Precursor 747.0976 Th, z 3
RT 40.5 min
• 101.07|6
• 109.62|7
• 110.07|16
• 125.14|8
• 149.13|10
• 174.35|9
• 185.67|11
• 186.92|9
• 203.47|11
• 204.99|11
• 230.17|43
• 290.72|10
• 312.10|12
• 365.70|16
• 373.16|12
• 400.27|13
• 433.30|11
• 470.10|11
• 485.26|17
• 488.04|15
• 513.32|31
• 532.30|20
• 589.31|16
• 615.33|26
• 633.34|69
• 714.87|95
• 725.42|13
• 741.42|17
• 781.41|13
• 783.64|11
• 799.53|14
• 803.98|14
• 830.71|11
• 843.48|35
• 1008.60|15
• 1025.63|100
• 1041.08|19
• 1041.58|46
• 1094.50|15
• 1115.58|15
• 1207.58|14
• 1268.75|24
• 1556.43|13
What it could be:
* [+229.1629]-GSASTPIQGSVPEGK[+229.1629]PLR (confidence 0.90)
Mods: a TMT 6/10/11-plex tag on the N-terminus and a TMT 6/10/11-plex tag on K15; Chemical formula: C92[13C]8H169N25[15N]2O30; Monoisotopic mass: 2238.2738 Da; Intensity explained: 49%; Stretches of unproven order: G1-S4, P6-I7, G9-S10, P12-E13, G14-R18
Assigned peaks:
• 101.07|6 "imm Q"
• 109.62|7 "none"
• 110.07|16 "none"
• 125.14|8 "none"
• 149.13|10 "none"
• 174.35|9 "none"
• 185.67|11 "none"
• 186.92|9 "none"
• 203.47|11 "none"
• 204.99|11 "none"
• 230.17|43 "cleaved tag"
• 290.72|10 "none"
• 312.10|12 "none"
• 365.70|16 "none"
• 373.16|12 "none"
• 400.27|13 "y5^2"
• 433.30|11 "none"
• 470.10|11 "none"
• 485.26|17 "none"
• 488.04|15 "none"
• 513.32|31 "y7^2"
• 532.30|20 "b4"
• 589.31|16 "none"
• 615.33|26 "b5-18"
• 633.34|69 "b5"
• 714.87|95 "none"
• 725.42|13 "none"
• 741.42|17 "prec-17^3"
• 781.41|13 "none"
• 783.64|11 "none"
• 799.53|14 "y5"
• 803.98|14 "y13^2"
• 830.71|11 "none"
• 843.48|35 "b7"
• 1008.60|15 "y7-17"
• 1025.63|100 "y7"
• 1041.08|19 "none"
• 1041.58|46 "none"
• 1094.50|15 "none"
• 1115.58|15 "b10"
• 1207.58|14 "none"
• 1268.75|24 "y10"
• 1556.43|13 "none"

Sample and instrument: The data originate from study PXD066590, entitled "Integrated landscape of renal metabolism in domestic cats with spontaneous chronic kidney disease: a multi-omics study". Sampled organism(s): Felis catus. The sample: material: kidney medulla. Proteins were proteolysed with trypsin. Instrument used: Orbitrap Fusion Lumos.